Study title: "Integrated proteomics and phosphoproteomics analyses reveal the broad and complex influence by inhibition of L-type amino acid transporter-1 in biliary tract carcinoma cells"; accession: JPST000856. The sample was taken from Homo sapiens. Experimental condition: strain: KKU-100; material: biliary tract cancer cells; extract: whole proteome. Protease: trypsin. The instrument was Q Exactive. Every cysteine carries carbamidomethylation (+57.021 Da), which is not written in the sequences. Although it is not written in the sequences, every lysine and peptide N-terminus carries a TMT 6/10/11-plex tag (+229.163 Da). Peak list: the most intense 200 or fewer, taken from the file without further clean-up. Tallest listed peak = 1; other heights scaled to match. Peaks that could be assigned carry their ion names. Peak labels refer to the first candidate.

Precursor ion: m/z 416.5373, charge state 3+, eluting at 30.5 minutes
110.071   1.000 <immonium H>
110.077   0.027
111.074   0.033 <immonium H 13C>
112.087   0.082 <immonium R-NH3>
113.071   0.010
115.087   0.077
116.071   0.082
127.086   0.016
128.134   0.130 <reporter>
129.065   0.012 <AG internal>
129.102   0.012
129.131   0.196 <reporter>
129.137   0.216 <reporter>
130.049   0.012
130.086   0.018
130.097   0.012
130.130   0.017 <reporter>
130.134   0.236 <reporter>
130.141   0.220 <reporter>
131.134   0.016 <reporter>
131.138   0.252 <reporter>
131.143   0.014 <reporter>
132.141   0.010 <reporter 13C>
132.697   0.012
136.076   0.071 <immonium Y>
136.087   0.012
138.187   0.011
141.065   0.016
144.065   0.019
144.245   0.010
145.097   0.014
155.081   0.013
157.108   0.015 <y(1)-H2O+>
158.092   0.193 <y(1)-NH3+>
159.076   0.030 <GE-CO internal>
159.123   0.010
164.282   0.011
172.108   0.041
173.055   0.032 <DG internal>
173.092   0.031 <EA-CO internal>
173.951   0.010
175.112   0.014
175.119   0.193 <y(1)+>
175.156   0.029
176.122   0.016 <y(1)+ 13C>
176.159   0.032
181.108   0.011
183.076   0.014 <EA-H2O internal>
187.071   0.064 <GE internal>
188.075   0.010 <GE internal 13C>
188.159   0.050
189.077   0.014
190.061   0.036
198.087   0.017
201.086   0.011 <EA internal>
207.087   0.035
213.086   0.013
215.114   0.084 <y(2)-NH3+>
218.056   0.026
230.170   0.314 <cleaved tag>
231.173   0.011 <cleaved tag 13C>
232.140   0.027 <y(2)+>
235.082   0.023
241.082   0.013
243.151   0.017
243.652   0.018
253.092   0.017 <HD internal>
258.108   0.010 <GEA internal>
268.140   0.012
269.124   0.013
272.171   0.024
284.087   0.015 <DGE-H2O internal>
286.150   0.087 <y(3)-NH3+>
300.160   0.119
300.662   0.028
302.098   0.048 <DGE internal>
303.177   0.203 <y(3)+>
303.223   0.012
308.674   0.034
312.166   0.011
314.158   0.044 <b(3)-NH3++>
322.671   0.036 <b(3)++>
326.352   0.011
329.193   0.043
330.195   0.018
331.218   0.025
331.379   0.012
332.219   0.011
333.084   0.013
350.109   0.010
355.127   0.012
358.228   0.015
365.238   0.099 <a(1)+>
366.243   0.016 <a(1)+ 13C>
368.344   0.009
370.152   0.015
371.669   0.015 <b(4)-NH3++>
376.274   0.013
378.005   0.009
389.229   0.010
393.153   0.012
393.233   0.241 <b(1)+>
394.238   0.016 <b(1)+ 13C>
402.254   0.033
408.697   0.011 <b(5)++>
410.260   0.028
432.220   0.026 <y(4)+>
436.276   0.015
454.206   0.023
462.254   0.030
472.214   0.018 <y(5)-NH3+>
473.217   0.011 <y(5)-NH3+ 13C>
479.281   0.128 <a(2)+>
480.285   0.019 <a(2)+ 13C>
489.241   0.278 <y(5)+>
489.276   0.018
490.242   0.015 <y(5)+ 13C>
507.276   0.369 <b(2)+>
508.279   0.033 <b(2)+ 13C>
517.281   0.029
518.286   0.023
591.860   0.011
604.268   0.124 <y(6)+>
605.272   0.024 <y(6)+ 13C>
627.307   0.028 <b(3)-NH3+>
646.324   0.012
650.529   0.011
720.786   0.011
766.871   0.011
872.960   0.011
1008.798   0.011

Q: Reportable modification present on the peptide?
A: No, none.

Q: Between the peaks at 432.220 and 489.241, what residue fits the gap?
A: The peaks are 57.021 apart, matching glycine (G) with residue mass 57.021.

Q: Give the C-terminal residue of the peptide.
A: Arginine, R.

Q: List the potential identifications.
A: YNHDGEAGR, probability 99%

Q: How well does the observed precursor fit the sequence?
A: The calculated m/z equals 416.5371; accordingly, the error equals +0.6 ppm.

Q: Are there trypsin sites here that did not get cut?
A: No missed sites.

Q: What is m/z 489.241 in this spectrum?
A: Ion: y(5)+. m/z: 489.241. Corresponds to the last 5 residues (GEAGR), charge 1+.